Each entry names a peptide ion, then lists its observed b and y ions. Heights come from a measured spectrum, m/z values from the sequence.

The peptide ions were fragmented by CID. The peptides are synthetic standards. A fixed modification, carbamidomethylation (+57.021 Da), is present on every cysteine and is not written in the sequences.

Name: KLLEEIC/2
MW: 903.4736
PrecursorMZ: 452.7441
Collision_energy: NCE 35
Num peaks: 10
179.05 509 y1
242.19 50 b2
292.13 270 y2
355.27 190 b3
421.18 130 y3
484.31 170 b4
550.22 160 y4
613.36 300 b5
663.30 60 y5
726.44 999 b6

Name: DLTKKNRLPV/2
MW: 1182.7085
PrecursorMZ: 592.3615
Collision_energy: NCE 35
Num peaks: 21
215.14 280 y2
229.12 60 b2
328.22 50 y3
330.17 80 b3
363.73 30 y6²⁺
427.78 320 y7²⁺
428.75 60 b7²⁺
458.26 20 b4
478.31 609 y8²⁺
484.32 130 y4
485.30 470 b8²⁺
533.82 310 b9²⁺
534.85 999 y9²⁺
586.36 20 b5
598.37 240 y5
700.40 20 b6
726.46 689 y6
854.56 190 y7
856.50 60 b7
955.60 60 y8
969.58 440 b8

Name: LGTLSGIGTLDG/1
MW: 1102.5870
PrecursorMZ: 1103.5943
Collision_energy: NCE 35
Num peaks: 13
462.22 14 y5
529.30 82 b6
575.30 96 y6
632.33 233 y7
642.38 246 b7
699.40 68 b8
719.36 274 y8
800.45 150 b9
832.44 96 y9
913.54 315 b10
933.49 55 y10
990.51 27 y11
1028.56 999 b11

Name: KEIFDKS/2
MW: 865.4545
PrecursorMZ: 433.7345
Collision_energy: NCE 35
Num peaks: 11
234.14 304 y2
258.14 130 b2
349.17 130 y3
371.23 434 b3
381.21 217 b6²⁺
496.24 261 y4
518.30 217 b4
609.32 565 y5
633.32 999 b5
738.37 912 y6
761.42 391 b6